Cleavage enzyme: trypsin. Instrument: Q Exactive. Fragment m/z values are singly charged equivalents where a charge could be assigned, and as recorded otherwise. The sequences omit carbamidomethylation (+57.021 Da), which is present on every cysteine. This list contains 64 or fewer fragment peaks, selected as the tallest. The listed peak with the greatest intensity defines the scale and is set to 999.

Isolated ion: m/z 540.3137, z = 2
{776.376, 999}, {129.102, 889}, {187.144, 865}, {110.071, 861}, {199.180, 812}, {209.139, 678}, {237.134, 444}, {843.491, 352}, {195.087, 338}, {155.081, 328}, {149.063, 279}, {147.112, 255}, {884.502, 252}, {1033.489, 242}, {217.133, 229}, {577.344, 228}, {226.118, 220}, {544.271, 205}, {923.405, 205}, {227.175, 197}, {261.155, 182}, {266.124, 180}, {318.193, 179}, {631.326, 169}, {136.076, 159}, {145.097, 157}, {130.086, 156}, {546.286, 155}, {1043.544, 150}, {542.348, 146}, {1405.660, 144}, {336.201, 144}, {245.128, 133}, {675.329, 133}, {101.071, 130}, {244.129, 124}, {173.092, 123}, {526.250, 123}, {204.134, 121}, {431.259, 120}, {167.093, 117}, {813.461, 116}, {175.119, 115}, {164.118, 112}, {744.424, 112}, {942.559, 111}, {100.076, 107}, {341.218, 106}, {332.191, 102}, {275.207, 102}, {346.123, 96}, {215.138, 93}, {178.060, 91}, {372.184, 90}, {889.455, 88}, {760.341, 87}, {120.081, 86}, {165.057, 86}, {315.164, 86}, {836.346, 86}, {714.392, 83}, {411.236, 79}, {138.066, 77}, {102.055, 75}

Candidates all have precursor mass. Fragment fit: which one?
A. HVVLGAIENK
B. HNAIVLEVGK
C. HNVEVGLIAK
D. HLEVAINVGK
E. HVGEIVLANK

Candidate A: HVVLGAIENK.

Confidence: very strong, 99%
Matched peaks:
ion	m/z
immonium E	102.055
immonium H	110.071
y1-H2O	129.102
y1-NH3	130.086
y1	147.112
a2	209.139
b2	237.134
y2-NH3	244.129
y2	261.155
b3-H2O	318.193
b3	336.201
int. VLGA	341.218
y3-H2O	372.184
b6	577.344
y7	744.424
y8	843.491
y9	942.559